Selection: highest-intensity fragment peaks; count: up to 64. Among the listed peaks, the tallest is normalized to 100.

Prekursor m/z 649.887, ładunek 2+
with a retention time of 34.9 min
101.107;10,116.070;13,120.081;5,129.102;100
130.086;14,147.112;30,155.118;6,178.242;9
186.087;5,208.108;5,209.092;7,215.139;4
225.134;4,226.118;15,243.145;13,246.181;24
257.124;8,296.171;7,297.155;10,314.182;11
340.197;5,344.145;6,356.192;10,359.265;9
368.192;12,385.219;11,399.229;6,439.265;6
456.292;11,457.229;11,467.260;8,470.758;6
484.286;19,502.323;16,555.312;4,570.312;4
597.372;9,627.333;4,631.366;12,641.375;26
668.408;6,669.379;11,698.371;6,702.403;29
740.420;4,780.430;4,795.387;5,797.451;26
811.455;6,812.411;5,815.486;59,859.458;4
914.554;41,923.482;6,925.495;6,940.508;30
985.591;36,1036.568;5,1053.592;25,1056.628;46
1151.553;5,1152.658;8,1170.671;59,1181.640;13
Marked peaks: 101.107 -> a1, 129.102 -> y1-H2O, 130.086 -> y1-NH3, 147.112 -> y1, 186.087 -> internal NA, 225.134 -> b2-H2O, 226.118 -> b2-NH3, 243.145 -> b2, 246.181 -> y2, 257.124 -> internal NAA, 296.171 -> b3-H2O, 297.155 -> b3-NH3, 314.182 -> b3, 344.145 -> internal AEE(+14.02), 356.192 -> internal NAAV, 359.265 -> y3, 368.192 -> b4-NH3, 385.219 -> b4, 399.229 -> b8++, 456.292 -> a5, 457.229 -> internal LAEE(+14.02), 467.260 -> b5-NH3, 470.758 -> b9++, 484.286 -> b5, 502.323 -> y4, 597.372 -> b6, 631.366 -> y5, 641.375 -> p-NH3++, 668.408 -> b7, 702.403 -> y6, 780.430 -> b8-NH3, 797.451 -> b8, 815.486 -> y7, 914.554 -> y8, 923.482 -> b9-NH3, 940.508 -> b9, 985.591 -> y9, 1036.568 -> b10-NH3, 1053.592 -> b10, 1056.628 -> y10, 1152.658 -> b11, 1170.671 -> y11
Candidate: KNAAVLAEE(+14.02)LVK (0.90)
Modifications: methylation on E9
Molecular formula: C58H103N15O18
Intensity explained: 85%
Bonds covered: 11 of 11
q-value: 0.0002
Source protein: Serine hydroxymethyltransferase (glyA, A0A2G8I1R4)
Location: 299-310
Residues the ladder does not order: none

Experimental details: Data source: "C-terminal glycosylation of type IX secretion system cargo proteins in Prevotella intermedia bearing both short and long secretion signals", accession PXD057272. Species: Prevotella intermedia ATCC 25611 = DSM 20706. Conditions of this sample: strain: ATCC 25611; medium: brain-heart infusion and tryptic soy broth with hemin, vitamin K and cysteine; time: 24 h growth. Protease used: trypsin. MS/MS on Orbitrap Fusion Lumos, fragmentation by HCD.